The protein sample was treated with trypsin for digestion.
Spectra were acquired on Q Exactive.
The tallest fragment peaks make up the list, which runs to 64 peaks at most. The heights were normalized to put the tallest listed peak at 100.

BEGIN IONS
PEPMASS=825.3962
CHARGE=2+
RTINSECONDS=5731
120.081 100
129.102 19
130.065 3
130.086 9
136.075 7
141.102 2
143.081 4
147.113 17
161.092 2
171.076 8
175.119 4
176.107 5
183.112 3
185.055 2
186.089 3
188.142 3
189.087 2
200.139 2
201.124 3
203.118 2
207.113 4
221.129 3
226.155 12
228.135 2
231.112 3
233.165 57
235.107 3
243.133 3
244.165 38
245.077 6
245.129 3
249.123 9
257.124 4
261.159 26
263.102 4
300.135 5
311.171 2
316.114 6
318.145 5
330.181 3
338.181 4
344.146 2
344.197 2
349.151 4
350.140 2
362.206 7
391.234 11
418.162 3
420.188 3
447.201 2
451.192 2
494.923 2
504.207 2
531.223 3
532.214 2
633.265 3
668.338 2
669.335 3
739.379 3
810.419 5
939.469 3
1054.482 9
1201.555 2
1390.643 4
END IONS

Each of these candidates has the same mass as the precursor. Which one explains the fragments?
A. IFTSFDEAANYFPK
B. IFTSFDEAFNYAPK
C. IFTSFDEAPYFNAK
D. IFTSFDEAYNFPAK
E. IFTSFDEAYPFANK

IFTSFDEAANYFPK, candidate A. Tally of matched b and y ions: 11 for A, 9 for B, 8 for C, 8 for D and 8 for E.

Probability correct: 99%
Fragment matches: 120.08 = imm F, 129.10 = y1-H2O, 130.09 = y1-NH3, 136.08 = imm Y, 143.08 = int(AA), 147.11 = y1, 161.09 = int(TS-CO), 171.08 = int(TS-H2O), 186.09 = int(AN), 189.09 = int(TS), 207.11 = int(SF-CO), 221.13 = int(FT-CO), 226.16 = y2-H2O, 231.11 = int(FT-H2O), 233.17 = a2, 235.11 = int(SF), 244.17 = y2, 245.08 = int(DE), 245.13 = int(FP), 249.12 = int(FT), 257.12 = int(AAN), 261.16 = b2, 263.10 = int(FD), 316.11 = int(DEA), 344.20 = b3-H2O, 349.15 = int(ANY), 362.21 = b3, 391.23 = y3, 420.19 = int(AANY), 668.34 = y5, 739.38 = y6, 810.42 = y7, 939.47 = y8, 1054.48 = y9, 1201.56 = y10